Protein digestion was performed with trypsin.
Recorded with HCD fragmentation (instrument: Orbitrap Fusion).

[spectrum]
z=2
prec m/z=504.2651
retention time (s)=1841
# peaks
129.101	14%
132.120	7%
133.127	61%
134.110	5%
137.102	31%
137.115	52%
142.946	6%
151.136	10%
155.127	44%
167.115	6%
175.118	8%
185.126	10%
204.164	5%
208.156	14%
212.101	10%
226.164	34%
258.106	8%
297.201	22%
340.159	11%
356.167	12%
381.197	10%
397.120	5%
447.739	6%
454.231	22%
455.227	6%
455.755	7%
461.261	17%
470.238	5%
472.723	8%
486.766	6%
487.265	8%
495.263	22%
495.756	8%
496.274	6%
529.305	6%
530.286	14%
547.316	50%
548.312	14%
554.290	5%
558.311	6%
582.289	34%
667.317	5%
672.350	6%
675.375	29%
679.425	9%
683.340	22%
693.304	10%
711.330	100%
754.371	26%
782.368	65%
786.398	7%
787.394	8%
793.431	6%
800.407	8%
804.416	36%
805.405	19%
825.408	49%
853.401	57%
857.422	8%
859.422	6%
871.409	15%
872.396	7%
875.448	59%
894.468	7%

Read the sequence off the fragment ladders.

Precursor neutral mass is 1006.516 Da (m/z 504.2651, charge state 2+).

y ions read from the C-terminal end; the starting point is water plus a proton (19.018):
y1 155.127: +136.109 = K(+8.01)
y2 226.164: +71.037 = A
y3 297.201: +71.037 = A
y? 683.340: +386.139 = residues not identified by this step
Step from the final y ion to the whole peptide (MH+): 324.18 = residues not identified by this step

Take a proton (1.007) as the start and read the b series from the N-terminus:
b? 454.231: +453.224 = residues not identified by this step
b? 582.289: +128.058 = Q
b? 711.330: +129.041 = E
b? 782.368: +71.038 = A
b? 853.401: +71.033 = A
(MH+ - H2O) less the final b ion: 136.11 = K(+8.01)

Given the precursor mass, the b ion at 454.231 and the y ion at 683.340 break bonds that are 129.04 apart: E

Combined: <gap 324.18>EQEAAK[+8.0142]. These steps give only the mass of each gap.

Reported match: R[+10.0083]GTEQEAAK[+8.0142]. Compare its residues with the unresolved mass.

The gap of 324.18 is R[+10.0083]GT, calculated 324.179.
Peptide mass: 1006.516 Da (calculated).

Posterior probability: 0.99
Identified fragments: y1-H2O (137.115), y1 (155.127), y2 (226.164), y3 (297.201), b6++ (356.167), b4 (454.231), precursor-H2O++ (495.263), precursor-NH3++ (495.756), a5 (554.290), b5 (582.289), y6 (683.340), b6 (711.330), a7 (754.371), b7 (782.368), a8 (825.408), b8 (853.401)